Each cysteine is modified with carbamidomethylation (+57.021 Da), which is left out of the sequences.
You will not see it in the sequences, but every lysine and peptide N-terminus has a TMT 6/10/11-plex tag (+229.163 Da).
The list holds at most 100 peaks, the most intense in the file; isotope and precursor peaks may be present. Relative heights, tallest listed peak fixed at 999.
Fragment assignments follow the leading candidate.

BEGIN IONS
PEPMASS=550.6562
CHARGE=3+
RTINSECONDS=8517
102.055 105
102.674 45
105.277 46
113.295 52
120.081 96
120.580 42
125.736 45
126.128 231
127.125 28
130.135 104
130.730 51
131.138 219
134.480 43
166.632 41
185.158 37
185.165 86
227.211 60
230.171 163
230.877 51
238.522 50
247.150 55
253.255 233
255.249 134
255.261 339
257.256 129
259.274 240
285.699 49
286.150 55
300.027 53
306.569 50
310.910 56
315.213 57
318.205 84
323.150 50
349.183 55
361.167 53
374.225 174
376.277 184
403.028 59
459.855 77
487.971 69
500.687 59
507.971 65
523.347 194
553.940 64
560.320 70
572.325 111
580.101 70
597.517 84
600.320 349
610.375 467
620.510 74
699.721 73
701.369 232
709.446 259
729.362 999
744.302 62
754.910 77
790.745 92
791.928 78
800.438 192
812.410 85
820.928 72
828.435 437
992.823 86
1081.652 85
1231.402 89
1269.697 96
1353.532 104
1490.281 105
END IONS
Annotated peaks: y1+ +K (376.277) | y2+ +F (523.347) | y3+ +S (610.375) | y4+ +V (709.446) | b2+ +GS (374.225) | b4+ +PE (600.320) | b5+ +E (729.362) | b6+ +V (828.435) | a4+ (572.325) | a5+ (701.369) | a6+ (800.438) | imm(E) (102.055) | imm(F) (120.081) | intact tag (230.171) | reporter (126.128) | reporter (127.125) | reporter (130.135) | reporter (131.138)
Best match: GSPEEVLVSFK (99%)
Molecular formula: C70[13C]8H126N14[15N]2O22; Precursor mass error: +1.6 ppm; Intensity explained: 52%; Bonds covered: 8 of 10; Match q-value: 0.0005; Species: Mytilus galloprovincialis

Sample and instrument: Derived from Mytilus galloprovincialis. Hemolymph pools centrifuged into hemocytes and serum; urea/thiourea/CHAPS lysis, acetone precipitation, TCEP/IAA, trypsin digestion; TMT-10plex labelling (5 control, 5 infected), high-pH reversed-phase fractionation into 8 fractions; nanoLC-MS/MS on LTQ-Orbitrap Elite. Conditions of this sample: run type: fraction series; material: hemocytes; tmt mix: 5 control and 5 Vibrio splendidus infected pools; fraction: high pH fraction 6. Digestion of the proteins employed trypsin. Run on LTQ Orbitrap Elite.